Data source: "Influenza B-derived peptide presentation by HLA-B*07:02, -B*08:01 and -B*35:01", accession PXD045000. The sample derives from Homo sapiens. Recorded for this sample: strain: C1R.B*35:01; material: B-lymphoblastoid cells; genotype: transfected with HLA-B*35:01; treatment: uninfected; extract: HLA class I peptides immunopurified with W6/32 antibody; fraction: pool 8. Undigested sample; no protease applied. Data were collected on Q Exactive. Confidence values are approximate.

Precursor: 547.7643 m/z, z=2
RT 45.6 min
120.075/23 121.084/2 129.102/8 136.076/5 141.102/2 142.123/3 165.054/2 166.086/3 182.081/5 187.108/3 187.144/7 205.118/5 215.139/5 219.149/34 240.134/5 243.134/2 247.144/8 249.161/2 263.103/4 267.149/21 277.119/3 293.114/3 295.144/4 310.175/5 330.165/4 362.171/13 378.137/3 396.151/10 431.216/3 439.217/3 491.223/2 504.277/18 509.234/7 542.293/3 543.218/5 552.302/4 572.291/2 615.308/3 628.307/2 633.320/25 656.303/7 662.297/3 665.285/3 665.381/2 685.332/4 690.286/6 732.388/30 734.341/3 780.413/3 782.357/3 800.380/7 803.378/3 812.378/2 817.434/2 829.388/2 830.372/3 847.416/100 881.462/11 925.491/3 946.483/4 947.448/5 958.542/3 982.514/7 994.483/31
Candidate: FFEEHISSV, 90%
Mods: none
Theoretical neutral mass: 1093.5080 Da
Mass error: +5.5 ppm
Explained intensity: 11%
Backbone bonds with an ion: 6 of 8
Protein's organism: Homo sapiens
Fragment matches:
- y2-H2O, 187.108
- y2, 205.118
- a2, 267.149
- b2, 295.144
- y5, 542.293
- a5, 662.297
- b5, 690.286
- y7, 800.380
- b6, 803.378
- y8, 947.448
Probable second peptide in the scan: VFDVESREL (2+), giving b2 247.144, b3 362.171, y4 504.277, y5 633.320, y6 732.388, y7 847.416, y8 994.483